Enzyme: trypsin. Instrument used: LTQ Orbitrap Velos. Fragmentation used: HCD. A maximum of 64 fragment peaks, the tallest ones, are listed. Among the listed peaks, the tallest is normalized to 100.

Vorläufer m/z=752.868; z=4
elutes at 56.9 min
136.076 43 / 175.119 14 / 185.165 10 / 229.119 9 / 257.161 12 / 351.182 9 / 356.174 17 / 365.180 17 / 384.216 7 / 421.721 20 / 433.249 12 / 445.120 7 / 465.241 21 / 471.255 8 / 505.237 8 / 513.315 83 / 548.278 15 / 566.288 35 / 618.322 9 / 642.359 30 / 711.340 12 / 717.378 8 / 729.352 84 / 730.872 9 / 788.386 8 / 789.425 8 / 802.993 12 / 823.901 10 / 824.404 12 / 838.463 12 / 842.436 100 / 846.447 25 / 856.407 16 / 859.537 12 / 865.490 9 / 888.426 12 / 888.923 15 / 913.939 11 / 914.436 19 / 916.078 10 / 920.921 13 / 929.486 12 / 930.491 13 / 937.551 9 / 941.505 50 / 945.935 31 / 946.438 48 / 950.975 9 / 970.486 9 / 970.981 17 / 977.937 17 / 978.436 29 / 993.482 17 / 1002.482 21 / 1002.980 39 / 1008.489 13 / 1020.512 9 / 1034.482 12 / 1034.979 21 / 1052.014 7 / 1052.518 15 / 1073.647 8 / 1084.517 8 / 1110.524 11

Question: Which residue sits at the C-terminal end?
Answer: Arginine [R].

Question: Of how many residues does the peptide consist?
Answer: 22 residues.

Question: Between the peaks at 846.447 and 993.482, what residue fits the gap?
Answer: A residue mass of 147.035, that of methionine (M) with oxidation, matches the observed gap of 147.035.

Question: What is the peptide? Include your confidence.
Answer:
* [iTRAQ8plex]-C[Carbamidomethyl]TYLVLDEADRM[Oxidation]LDM[Oxidation]GFEPQIR (confidence 99%)

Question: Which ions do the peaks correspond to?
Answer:
ion	m/z
immonium Y	136.076
y1	175.119
int LD	229.119
y4 2+	257.161
b1	465.241
y4	513.315
b2-H2O	548.278
b2	566.288
y5	642.359
b3-H2O	711.340
b3	729.352
y6	789.425
b4	842.436
y7	846.447
y8-CH4SO	929.486
y8-CH4SO isotope	930.491
b5	941.505
y16-CH4SO 2+	945.935
y16-CH4SO 2+ isotope	946.438
b13 2+	950.975
y16 2+	977.937
y16 2+ isotope	978.436
y8	993.482
y17-CH4SO 2+	1002.482
y17-CH4SO 2+ isotope	1002.980
b14 2+	1008.489
y17 2+	1034.482
y17 2+ isotope	1034.979
b16 2+	1110.524